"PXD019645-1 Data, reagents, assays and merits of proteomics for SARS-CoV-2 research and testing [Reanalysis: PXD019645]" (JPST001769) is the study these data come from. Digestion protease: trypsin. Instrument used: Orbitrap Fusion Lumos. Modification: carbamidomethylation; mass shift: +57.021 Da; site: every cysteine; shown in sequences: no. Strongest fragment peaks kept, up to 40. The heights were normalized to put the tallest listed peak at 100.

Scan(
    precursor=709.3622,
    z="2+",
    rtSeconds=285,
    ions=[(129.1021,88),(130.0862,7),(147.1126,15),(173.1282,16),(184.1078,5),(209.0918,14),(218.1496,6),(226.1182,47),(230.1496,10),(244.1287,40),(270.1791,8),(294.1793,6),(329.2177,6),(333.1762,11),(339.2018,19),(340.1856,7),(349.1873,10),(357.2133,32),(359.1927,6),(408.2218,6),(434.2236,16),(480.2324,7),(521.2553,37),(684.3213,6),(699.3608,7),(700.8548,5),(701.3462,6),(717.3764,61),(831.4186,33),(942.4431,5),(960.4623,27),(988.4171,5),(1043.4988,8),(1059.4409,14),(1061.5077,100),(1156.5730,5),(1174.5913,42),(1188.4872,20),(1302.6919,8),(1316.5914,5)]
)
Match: DKITENPVSTGEK (secure, 99%)
Modified residues: none
Elemental formula: C59H100N16O24
Calculated monoisotopic mass: 1416.7096 Da
Precursor error: +0.1 ppm
Intensity explained: 82%
Cleavages seen: 10 of 12
Measured neutral mass: 1416.710 Da
Residues the ladder does not order: P7-V8, G11-E12
Peaks accounted for: 129.1021 [y1-H2O]; 130.0862 [y1-NH3]; 147.1126 [y1]; 226.1182 [b2-H2O]; 244.1287 [b2]; 329.2177 [a3]; 333.1762 [y3]; 339.2018 [b3-H2O]; 340.1856 [b3-NH3]; 357.2133 [b3]; 359.1927 [y7^2+]; 434.2236 [y4]; 521.2553 [y5]; 684.3213 [b6-NH3]; 699.3608 [y7-H2O]; 701.3462 [b6]; 717.3764 [y7]; 831.4186 [y8]; 942.4431 [y9-H2O]; 960.4623 [y9]; 1043.4988 [y10-H2O]; 1061.5077 [y10]; 1156.5730 [y11-H2O]; 1174.5913 [y11]; 1302.6919 [y12]